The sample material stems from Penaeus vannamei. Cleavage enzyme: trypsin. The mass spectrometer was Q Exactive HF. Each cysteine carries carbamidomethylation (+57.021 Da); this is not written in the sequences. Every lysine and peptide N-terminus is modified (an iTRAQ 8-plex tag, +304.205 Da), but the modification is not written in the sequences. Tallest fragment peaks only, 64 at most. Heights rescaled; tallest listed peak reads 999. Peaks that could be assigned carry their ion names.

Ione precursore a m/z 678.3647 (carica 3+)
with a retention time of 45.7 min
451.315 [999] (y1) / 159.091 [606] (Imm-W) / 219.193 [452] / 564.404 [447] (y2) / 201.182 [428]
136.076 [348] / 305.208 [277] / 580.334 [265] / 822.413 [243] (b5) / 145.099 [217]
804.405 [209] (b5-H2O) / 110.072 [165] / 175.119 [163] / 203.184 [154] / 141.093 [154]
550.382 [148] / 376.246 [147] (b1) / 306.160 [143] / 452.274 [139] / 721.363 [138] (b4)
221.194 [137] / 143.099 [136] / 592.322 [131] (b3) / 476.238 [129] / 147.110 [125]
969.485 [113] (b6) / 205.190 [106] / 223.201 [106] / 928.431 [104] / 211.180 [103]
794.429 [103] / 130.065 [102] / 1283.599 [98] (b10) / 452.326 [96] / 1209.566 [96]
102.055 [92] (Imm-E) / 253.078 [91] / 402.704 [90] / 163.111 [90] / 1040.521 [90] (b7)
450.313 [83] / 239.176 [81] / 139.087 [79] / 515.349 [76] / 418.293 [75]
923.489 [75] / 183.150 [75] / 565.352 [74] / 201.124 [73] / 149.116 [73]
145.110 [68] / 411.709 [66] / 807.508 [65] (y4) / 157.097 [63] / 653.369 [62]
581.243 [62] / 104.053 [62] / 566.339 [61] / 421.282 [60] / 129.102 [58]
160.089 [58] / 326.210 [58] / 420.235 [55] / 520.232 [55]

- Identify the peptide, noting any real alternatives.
  ATDETFAADGWLK (prob. 99%)

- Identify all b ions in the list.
  b1, b3, b4, b5, b6, b7 and b10.

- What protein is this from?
  4-coumarate--CoA ligase 1 (C7M84_004109, A0A423TLC4), residues 391 to 403.

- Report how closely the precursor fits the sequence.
  The error is -0.2 ppm relative to the theoretical m/z of 678.3648.

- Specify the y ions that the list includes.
  y1, y2 and y4.